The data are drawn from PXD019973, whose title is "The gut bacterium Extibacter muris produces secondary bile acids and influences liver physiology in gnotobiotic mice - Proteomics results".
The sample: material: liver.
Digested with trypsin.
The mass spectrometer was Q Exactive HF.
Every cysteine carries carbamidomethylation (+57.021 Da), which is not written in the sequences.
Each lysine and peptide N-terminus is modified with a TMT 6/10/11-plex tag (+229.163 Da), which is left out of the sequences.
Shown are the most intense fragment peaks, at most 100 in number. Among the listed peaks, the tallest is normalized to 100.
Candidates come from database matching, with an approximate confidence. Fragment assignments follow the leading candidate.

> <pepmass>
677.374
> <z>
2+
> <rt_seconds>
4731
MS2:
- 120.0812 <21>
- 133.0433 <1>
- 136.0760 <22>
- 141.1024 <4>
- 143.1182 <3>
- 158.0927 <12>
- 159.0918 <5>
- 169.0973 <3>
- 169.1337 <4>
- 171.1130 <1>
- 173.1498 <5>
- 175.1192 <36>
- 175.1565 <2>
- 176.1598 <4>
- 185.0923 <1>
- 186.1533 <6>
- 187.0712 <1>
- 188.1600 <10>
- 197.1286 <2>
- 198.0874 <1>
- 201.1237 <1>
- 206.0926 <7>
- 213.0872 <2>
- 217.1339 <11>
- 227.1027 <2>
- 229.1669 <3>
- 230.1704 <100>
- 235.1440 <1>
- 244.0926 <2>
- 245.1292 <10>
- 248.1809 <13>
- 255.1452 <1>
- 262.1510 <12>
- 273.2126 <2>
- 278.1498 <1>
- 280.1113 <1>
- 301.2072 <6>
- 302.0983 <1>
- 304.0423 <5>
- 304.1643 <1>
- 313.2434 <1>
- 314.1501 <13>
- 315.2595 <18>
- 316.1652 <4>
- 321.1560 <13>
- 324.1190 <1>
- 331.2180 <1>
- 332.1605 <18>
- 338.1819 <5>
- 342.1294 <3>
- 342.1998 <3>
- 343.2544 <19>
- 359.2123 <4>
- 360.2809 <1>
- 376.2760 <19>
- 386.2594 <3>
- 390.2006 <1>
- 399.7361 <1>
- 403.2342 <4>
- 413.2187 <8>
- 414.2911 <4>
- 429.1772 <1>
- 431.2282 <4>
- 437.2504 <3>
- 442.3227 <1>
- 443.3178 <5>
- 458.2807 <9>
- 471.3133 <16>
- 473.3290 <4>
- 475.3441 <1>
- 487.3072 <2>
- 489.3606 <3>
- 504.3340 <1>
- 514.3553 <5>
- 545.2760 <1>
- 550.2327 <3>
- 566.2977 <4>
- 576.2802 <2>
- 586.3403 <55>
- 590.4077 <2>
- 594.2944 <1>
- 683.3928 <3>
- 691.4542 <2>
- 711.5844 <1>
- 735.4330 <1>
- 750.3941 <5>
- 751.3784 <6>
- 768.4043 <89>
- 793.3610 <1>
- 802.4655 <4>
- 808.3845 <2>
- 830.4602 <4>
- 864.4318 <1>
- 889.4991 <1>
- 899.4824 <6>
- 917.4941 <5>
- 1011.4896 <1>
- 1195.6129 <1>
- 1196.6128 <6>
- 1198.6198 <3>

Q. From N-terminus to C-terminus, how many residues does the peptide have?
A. 9 residues long.

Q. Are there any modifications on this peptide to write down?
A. No modification to report.

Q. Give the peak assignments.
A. 120.0812 imm. F; 136.0760 imm. Y; 158.0927 y1-NH3; 175.1192 y1; 185.0923 internal DP-CO; 213.0872 internal DP; 217.1339 internal PF-CO; 230.1704 intact tag; 244.0926 internal QD; 245.1292 internal PF; 314.1501 internal PFS-H2O; 315.2595 a1; 321.1560 y2-NH3; 332.1605 internal PFS; 338.1819 y2; 343.2544 b1; 431.2282 internal PFSV; 437.2504 y3; 443.3178 a2; 471.3133 b2; 586.3403 b3; 594.2944 internal PFSVY; 683.3928 b4; 750.3941 y6-H2O; 751.3784 y6-NH3; 768.4043 y6; 802.4655 a5; 830.4602 b5; 889.4991 a6; 899.4824 b6-H2O; 917.4941 b6; 1011.4896 y8

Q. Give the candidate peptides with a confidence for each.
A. LQDPFSVYR
Conf.: 99%

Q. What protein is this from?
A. Succinate dehydrogenase [ubiquinone] iron-sulfur subunit, mitochondrial (Sdhb, Q9CQA3), residues 236 to 244.

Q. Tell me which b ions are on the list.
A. b1, b2, b3, b4, b5 and b6.